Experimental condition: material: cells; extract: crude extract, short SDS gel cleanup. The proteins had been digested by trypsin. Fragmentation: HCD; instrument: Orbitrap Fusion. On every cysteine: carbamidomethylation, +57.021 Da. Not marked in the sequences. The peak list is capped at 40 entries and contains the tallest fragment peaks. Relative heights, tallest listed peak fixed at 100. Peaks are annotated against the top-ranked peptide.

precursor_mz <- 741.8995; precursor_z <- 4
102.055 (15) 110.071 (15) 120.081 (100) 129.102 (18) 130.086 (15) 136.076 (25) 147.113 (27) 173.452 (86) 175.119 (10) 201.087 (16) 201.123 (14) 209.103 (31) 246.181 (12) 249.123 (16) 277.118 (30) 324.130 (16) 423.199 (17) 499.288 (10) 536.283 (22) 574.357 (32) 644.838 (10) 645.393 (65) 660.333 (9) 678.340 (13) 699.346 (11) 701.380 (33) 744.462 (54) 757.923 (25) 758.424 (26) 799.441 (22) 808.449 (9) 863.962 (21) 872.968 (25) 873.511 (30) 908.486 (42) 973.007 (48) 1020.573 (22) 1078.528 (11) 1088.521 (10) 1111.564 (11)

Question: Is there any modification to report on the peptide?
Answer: None to report.

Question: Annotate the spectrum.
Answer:
ion	m/z
E immonium	102.055
H immonium	110.071
F immonium	120.081
y1-H2O	129.102
y1-NH3	130.086
Y immonium	136.076
y1	147.113
internal EA	201.087
b2	209.103
y2	246.181
internal EF-CO	249.123
internal EF	277.118
b3	324.130
b4	423.199
b5	536.283
y5	574.357
b11²⁺	644.838
y6	645.393
b6	699.346
b12²⁺	701.380
y7	744.462
b13²⁺	757.923
b13²⁺ isotope	758.424
b14-H2O²⁺	799.441
b14²⁺	808.449
b15-H2O²⁺	863.962
b15²⁺	872.968
y8	873.511
b16²⁺	908.486
b17²⁺	973.007
y9	1020.573
b9	1078.528

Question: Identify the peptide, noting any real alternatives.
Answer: AHDVLYLEHPLLLTEAEFEVASQLVK
Probability: 99%

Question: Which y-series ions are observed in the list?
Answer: y1, y2, y5, y6, y7, y8 and y9.

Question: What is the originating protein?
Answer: Response regulator (SMUL_2108, A0AA86APQ0, Sulfurospirillum multivorans), residues 136 to 161.